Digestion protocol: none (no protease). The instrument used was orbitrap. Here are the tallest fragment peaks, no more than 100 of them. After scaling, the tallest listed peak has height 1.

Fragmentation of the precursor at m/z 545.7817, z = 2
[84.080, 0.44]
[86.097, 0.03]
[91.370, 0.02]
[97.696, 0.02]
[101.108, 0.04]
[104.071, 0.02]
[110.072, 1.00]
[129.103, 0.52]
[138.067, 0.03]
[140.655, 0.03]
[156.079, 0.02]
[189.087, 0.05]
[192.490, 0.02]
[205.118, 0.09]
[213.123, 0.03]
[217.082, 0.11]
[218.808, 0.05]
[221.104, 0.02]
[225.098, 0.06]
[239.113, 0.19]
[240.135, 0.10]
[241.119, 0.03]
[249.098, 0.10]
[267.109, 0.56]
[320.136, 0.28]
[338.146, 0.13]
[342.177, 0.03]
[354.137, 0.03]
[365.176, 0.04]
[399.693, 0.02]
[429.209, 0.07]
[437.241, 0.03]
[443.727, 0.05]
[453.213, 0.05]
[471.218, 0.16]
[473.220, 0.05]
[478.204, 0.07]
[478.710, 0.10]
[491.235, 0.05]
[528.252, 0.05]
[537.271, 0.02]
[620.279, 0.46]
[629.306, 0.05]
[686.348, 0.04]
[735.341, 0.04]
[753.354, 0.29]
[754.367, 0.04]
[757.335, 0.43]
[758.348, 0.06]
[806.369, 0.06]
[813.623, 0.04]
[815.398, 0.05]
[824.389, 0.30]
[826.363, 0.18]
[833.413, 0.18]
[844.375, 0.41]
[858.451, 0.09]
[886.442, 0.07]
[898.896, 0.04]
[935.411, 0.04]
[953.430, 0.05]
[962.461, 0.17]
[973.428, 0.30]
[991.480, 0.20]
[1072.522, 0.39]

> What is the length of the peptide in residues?
It contains 9 residues.

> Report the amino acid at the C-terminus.
Valine, symbol V.

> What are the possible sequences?
- KEFKESHSV [high, 99%]

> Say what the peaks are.
- 110.072: immonium H
- 84.080: immonium K-NH3
- 833.413: y7
- 962.461: y8
- 240.135: b2-H2O
- 205.118: y2
- 858.451: a7
- 886.442: b7
- 429.209: y4
- 473.220: y8-NH3++
- 815.398: y7-H2O
- 443.727: b7++
- 101.108: a1
- 686.348: y6
- 342.177: y3
- 241.119: b2-NH3
- 537.271: precursor-NH3++

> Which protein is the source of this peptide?
PR domain zinc finger protein 2 (PRDM2, Q13029), residues 863 to 871.

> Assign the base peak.
The identity of the m/z 110.072 peak is immonium H: the immonium ion of histidine.

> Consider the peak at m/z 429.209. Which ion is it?
Ion y4 is the peak at m/z 429.209: the last 4 residues (SHSV), charge 1+.

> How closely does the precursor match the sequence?
The calculated m/z is 545.7800, so the error is +3.1 ppm.